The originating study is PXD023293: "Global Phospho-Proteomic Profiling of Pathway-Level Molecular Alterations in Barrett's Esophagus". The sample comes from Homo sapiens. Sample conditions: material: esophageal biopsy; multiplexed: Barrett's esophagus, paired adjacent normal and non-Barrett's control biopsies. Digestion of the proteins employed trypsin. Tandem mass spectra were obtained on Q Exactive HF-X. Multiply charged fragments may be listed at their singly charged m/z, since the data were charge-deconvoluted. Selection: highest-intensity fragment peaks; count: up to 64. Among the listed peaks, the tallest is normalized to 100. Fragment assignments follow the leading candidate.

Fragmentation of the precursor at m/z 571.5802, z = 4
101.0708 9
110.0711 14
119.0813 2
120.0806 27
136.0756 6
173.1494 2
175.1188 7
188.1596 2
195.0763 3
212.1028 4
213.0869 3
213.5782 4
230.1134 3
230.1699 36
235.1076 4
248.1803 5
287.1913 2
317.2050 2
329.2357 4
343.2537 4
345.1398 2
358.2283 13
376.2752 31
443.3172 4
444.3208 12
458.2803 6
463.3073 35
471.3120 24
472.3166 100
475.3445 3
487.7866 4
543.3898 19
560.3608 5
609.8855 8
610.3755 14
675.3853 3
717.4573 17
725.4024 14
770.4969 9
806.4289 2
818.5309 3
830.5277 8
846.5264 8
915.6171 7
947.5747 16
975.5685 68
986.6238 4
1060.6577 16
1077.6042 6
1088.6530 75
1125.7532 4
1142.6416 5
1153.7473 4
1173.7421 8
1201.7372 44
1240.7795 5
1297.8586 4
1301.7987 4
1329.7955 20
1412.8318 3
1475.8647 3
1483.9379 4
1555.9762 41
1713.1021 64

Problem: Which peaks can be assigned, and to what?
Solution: 101.0708: Q immonium | 120.0806: F immonium | 230.1699: cleaved tag | 345.1398: internal-TQD | 376.2752: y1 | 463.3073: y2 | 610.3755: y3 | 725.4024: y4 | 818.5309: a3 | 846.5264: b3 | 947.5747: a4 | 975.5685: b4 | 1060.6577: a5 | 1088.6530: b5 | 1173.7421: a6 | 1201.7372: b6 | 1301.7987: a7 | 1329.7955: b7 | 1412.8318: b8-H2O

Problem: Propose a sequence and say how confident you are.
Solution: (+229.16)-K(+229.16)MQELLQTQDFSK(+229.16) (99%)

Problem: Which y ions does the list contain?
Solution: y1, y2, y3 and y4.

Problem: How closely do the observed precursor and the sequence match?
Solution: Expected m/z 571.5801; deviation +0.2 ppm.

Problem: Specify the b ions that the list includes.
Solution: b3, b4, b5, b6 and b7.